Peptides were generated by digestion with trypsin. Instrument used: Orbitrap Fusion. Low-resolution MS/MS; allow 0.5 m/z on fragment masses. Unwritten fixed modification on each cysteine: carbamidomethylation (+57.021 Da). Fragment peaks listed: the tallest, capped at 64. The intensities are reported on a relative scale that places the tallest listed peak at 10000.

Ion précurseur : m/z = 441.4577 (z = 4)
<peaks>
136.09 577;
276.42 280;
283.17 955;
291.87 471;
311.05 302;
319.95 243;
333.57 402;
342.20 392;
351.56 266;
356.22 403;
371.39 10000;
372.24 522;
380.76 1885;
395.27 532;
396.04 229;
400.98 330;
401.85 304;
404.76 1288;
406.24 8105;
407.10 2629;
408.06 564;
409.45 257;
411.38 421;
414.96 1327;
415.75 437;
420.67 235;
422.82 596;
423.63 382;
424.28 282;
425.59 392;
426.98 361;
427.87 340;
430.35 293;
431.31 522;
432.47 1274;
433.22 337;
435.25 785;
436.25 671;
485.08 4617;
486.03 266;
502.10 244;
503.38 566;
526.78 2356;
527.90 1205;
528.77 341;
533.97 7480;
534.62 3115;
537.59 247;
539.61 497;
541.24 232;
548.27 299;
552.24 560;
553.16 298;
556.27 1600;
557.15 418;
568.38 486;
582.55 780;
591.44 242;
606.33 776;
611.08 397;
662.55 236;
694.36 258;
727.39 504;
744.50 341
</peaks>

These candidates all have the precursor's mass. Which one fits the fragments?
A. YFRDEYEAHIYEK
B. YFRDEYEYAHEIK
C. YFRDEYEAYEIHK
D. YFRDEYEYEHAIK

Which one? A, YFRDEYEAHIYEK.

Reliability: 0.99
Matched peaks: [(552.24, "y4"), (380.76, "y6^2+ +AH"), (526.78, "y8^2+ +YE"), (485.08, "y11^3+ +RDE"), (533.97, "y12^3+ +F"), (311.05, "b2 +YF"), (404.76, "b9^3+"), (283.17, "a2")]